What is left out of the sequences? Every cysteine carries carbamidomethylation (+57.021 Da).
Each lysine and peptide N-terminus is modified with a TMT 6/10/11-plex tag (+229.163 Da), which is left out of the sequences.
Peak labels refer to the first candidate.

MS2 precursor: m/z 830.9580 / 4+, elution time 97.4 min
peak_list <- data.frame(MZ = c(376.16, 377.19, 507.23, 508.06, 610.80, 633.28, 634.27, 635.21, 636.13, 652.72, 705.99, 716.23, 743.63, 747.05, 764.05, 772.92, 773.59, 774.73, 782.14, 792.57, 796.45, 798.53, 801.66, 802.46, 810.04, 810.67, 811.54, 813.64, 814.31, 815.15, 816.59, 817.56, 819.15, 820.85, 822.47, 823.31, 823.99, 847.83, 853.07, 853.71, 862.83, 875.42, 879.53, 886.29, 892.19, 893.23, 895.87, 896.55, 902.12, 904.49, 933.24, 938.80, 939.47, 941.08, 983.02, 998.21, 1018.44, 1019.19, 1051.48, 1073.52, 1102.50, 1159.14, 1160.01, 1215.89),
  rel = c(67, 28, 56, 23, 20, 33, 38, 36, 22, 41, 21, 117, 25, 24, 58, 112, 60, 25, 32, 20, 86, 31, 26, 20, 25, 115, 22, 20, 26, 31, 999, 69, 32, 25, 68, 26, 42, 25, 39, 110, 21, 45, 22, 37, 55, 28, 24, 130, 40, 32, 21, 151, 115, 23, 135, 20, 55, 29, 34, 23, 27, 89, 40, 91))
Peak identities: {"y1": 376.16, "y2": 507.23, "b18^3+": 772.92, "b19^3+": 810.67, "b21^3+": 896.55, "b22^3+": 938.80, "b16^3+ or y16-17^3+": 716.23, "y2 M+1": 508.06}
Leading candidate: RVTMILQSPSFREELEGLIQEQMK
ID confidence: 99%
Lower-ranked matches: n/a
Mods: only the fixed ones
Chemical formula: C140[13C]8H248N36[15N]2O43S2
Monoisotopic mass: 3319.8038 Da
Share of listed intensity explained: 19%
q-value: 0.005
Protein match: Beta-adducin (Add2, Q9QYB8)
Organism: Mus musculus
Measured neutral mass: 3319.803 Da
Stretches of unproven order: R1-L18, Q20-E21

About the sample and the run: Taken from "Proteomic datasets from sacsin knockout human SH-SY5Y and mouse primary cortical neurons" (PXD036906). The sample comes from Mus musculus. The sample was digested using trypsin. Fragmentation mode: CID. Low-resolution MS/MS; allow 0.5 m/z on fragment masses.